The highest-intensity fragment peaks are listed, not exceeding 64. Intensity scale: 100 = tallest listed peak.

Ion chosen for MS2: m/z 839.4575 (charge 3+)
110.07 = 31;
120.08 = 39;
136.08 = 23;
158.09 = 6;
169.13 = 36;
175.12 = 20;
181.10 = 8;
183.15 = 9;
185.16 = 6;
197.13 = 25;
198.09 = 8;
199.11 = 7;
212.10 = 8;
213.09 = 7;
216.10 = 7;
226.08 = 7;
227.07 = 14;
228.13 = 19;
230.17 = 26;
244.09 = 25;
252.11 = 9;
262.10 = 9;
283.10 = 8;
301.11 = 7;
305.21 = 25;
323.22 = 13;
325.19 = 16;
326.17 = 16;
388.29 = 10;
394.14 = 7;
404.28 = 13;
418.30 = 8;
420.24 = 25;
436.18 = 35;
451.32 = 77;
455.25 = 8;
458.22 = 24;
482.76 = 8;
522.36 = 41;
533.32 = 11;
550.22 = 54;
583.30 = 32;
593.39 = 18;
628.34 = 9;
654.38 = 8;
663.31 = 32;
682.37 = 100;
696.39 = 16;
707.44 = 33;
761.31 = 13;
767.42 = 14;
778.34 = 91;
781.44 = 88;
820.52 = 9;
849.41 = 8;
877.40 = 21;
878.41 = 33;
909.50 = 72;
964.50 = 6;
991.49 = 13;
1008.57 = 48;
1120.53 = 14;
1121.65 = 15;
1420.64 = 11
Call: [TMTpro]-DYVVQVIVSQPVQTPTPVEN
Conf.: 0.90
PTMs: a TMTpro tag on the N-terminus; Precursor mass error: +0.5 ppm; Matched intensity: 36%; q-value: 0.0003; Protein: Ubiquitin domain-containing protein 2 (Ubtd2, Q6PGH0); Protein positions: 215-234; Observed mass: 2515.351 Da
Identified fragments: 262.10 is y2; 458.22 is y4; 420.24 is b1; 583.30 is b2; 682.37 is b3; 781.44 is b4; 909.50 is b5; 1008.57 is b6; 1121.65 is b7; 244.09 is y2-H2O; 654.38 is a3; 325.19 is internal QPV; 326.17 is internal PVE; 136.08 is imm(Y); 305.21 is intact tag

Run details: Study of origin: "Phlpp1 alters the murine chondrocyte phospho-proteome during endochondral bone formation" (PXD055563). Species of origin: Mus musculus. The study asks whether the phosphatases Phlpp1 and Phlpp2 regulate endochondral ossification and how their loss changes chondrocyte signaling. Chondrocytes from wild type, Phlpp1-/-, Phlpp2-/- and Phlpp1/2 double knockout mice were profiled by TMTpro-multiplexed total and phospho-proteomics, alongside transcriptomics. The digest was prepared with trypsin. Mass spectrometer: Orbitrap Fusion Lumos.